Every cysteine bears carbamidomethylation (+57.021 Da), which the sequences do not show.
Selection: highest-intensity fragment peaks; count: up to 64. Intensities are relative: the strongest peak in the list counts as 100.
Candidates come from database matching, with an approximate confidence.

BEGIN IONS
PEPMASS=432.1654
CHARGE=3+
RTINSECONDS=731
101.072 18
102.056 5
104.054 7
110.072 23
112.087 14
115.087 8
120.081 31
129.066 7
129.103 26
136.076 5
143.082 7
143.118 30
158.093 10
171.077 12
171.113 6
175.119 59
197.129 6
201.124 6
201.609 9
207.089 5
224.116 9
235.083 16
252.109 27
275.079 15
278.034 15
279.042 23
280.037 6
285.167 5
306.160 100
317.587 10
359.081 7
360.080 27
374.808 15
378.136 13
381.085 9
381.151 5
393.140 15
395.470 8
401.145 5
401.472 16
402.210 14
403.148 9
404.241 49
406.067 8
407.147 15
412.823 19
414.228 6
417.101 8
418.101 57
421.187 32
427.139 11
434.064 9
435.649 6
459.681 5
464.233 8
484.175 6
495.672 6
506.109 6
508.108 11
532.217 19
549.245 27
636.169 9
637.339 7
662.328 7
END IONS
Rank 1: NHEAQIQDMR with an iron(III) ion in place of three protons (+52.911 Da); the site is not settled, 0.90
Neutral mass: 1293.474 Da
Ions assigned: y1 = 175.119, y2 = 306.160, y3 = 421.187, y4 = 549.245, y5 = 662.328, b2 = 252.109, b3 = 434.064, y1-NH3 = 158.093, y4-NH3 = 532.217, b2-NH3 = 235.083, a2 = 224.116, a3 = 406.067, Q immonium = 101.072, M immonium = 104.054, H immonium = 110.072, R-NH3 immonium = 112.087

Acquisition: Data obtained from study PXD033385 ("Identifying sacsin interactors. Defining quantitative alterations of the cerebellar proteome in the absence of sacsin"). Organisms in this study: Homo sapiens and Mus musculus. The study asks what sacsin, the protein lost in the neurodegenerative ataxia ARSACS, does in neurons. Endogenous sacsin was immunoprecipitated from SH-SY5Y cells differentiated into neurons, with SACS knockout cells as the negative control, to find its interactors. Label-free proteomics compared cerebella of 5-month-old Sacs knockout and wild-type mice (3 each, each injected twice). Recorded for this sample: strain: SH-SY5Y; material: SH-SY5Y cells differentiated into neurons; genotype: wild type; treatment: anti-sacsin immunoprecipitation; extract: sacsin immunoprecipitation eluate; method: Q Exactive HF. Peptides were generated by digestion with trypsin. Fragmented by HCD.